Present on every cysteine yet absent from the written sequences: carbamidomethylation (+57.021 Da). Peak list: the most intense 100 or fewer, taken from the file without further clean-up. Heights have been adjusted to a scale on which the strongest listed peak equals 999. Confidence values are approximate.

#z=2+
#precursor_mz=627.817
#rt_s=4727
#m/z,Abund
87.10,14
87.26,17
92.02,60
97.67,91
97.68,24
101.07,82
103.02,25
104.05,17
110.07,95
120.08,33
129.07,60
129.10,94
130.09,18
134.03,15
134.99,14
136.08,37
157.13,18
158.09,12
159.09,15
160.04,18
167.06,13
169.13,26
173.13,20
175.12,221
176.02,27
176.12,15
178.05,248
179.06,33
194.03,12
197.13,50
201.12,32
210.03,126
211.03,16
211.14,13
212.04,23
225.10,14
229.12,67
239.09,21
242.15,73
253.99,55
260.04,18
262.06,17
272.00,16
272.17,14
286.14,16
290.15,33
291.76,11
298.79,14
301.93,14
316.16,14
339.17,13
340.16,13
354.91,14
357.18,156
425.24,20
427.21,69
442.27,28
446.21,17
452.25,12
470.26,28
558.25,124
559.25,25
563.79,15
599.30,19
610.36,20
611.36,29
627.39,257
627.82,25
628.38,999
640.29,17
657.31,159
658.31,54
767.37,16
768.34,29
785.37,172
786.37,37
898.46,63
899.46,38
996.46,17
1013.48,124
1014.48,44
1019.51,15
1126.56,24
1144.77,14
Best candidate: GALDLQVMHDR
Confidence: 0.99
Share of listed intensity explained: 42% | Bonds covered: 9 of 10 | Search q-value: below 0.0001 | Protein match: Major vault protein-like protein (LtaPh_2102200, A0A640KGN1)
Labelled peaks: 101.07 a2 | 104.05 Imm-M | 110.07 Imm-H | 129.07 b2 | 158.09 y1-17 | 175.12 y1 | 176.12 y1 iso1 | 201.12 internal-LD-28 | 229.12 internal-LD | 242.15 b3 | 290.15 y2 | 339.17 b4-18 | 357.18 b4 | 427.21 y3 | 442.27 a5 | 452.25 b5-18 | 470.26 b5 | 558.25 y4 | 559.25 y4 iso1 | 563.79 y9^2+ | 627.82 prec^2+ | 640.29 y5-17 | 657.31 y5 | 658.31 y5 iso1 | 767.37 y6-18 | 768.34 y6-17 | 785.37 y6 | 786.37 y6 iso1 | 898.46 y7 | 899.46 y7 iso1 | 996.46 y8-17 | 1013.48 y8 | 1014.48 y8 iso1 | 1126.56 y9

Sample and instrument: Species listed for the study: Leishmania tarentolae and Trypanosoma cruzi cruzi. Proteins were subjected to digestion with trypsin. Peptides were fragmented with HCD and the spectra were recorded on Q Exactive.